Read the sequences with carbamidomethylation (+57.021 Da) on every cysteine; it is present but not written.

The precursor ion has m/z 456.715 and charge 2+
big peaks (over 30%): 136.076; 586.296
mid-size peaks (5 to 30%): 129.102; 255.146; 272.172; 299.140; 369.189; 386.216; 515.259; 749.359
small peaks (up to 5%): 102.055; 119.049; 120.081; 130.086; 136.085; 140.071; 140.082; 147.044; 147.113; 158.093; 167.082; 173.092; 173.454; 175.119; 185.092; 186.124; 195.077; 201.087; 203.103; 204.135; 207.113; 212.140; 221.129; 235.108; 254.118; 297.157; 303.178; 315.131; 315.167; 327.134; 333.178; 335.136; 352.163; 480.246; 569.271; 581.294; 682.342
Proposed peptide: YYAENPR
Probability: 99%
PTMs: none
Calculated monoisotopic mass: 911.4137 Da
Intensity explained: 82%
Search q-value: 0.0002
From protein: 2-hydroxyglutaryl-CoA dehydratase D-component (hgdB, D5RC19)
Position in protein: 13-19
Precursor neutral mass: 911.415 Da
Order taken from the database: none
Matched peaks:
| m/z | ion |
|---|---|
| 136.076 | Imm-Y |
| 586.296 | y5 |
| 299.140 | a2 |
| 255.146 | y2-NH3 |
| 749.359 | y6 |
| 272.172 | y2 |
| 386.216 | y3 |
| 515.259 | y4 |
| 369.189 | y3-NH3 |
| 175.119 | y1 |
| 327.134 | b2 |
| 201.087 | int. AE |
| 207.113 | int. YA-CO |
| 158.093 | y1-NH3 |
| 235.108 | int. YA |
| 315.131 | int. AEN |
| 173.092 | int. AE-CO |
| 569.271 | y5-NH3 |
| 102.055 | Imm-E |
Probably mixed in: ETTTFEGK (2+, m/z 456.72): y1 147.113, y2 204.135, y3 333.178, y4 480.246, y5 581.294, y6 682.342

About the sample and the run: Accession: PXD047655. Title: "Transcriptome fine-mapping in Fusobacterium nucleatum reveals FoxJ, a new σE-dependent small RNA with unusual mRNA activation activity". Origin (species): Fusobacterium nucleatum subsp. nucleatum ATCC 23726. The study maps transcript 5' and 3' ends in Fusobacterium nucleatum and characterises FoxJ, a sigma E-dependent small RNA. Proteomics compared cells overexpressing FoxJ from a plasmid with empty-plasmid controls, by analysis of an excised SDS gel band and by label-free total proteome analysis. Sample conditions: strain: ATCC 23726; material: cells; genome: NZ_CP028109.1. The digest was prepared with trypsin. Acquisition details: instrument Orbitrap Fusion, fragmentation HCD.